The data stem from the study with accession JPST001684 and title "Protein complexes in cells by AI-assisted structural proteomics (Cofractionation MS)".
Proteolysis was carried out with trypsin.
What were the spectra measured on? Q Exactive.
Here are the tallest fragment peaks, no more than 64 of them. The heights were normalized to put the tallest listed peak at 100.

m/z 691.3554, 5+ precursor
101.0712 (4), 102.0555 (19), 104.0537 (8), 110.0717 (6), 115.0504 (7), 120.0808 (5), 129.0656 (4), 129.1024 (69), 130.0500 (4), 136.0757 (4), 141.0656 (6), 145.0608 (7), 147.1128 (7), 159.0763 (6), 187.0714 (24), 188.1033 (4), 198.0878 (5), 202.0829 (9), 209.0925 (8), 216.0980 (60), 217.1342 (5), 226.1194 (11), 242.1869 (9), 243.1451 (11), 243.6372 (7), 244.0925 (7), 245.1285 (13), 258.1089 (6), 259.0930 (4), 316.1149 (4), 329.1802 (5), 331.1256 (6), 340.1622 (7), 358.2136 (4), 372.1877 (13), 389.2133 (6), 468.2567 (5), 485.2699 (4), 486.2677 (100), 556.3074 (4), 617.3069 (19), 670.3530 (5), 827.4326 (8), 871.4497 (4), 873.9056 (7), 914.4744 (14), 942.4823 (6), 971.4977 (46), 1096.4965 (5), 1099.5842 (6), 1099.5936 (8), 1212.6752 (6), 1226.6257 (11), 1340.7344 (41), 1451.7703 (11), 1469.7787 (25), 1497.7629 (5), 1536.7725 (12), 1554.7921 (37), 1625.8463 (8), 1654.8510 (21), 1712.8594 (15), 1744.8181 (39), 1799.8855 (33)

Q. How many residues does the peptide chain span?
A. Residue count: 35.

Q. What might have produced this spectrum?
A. NKELAESGIHFIGTGVSGGEEGALKGPSIMPGGQK
Probability: 99%

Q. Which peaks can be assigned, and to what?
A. 147.1128 is y1 +K; 389.2133 is y4 +GGQ; 486.2677 is y5 +P; 243.6372 is y5++; 617.3069 is y6 +M; 914.4744 is y9 +PSI; 971.4977 is y10 +G; 1099.5936 is y11 +K; 1212.6752 is y12 +L; 1340.7344 is y14 +GA; 1469.7787 is y15 +E; 1712.8594 is y18 +GGE; 1799.8855 is y19 +S; 243.1451 is b2 +NK; 372.1877 is b3 +E; 485.2699 is b4 +L; 556.3074 is b5 +A; 942.4823 is b9; 1226.6257 is b11 +HF; 670.3530 is b12++ +I; 1497.7629 is b14 +GT; 1554.7921 is b15 +G; 827.4326 is b16++ +V; 129.1024 is y1-H2O; 1451.7703 is y15-H2O; 226.1194 is b2-NH3; 1536.7725 is b15-H2O; 115.0504 is internal GG; 129.0656 is internal GA; 141.0656 is internal GT-H2O; 145.0608 is internal SG; 159.0763 is internal GT; 187.0714 is internal GE; 198.0878 is internal GTG-H2O; 202.0829 is internal SGG; 216.0980 is internal GTG; 242.1869 is internal LK; 244.0925 is internal GGE; 258.1089 is internal EGA; 259.0930 is internal EE; 316.1149 is internal GEE; 329.1802 is internal IGTG; 331.1256 is internal SGGE; 340.1622 is internal PGGQ; 101.0712 is immonium Q; 102.0555 is immonium E; 104.0537 is immonium M; 110.0717 is immonium H; 120.0808 is immonium F

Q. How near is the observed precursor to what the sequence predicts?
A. The error is 0.0 ppm, given a calculated m/z of 691.3554.

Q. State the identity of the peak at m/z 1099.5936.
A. That's y11 at m/z 1099.5936, in other words the last 11 residues (KGPSIMPGGQK), charge 1+.

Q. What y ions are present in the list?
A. y1, y4, y5, y6, y9, y10, y11, y12, y14, y15, y18 and y19.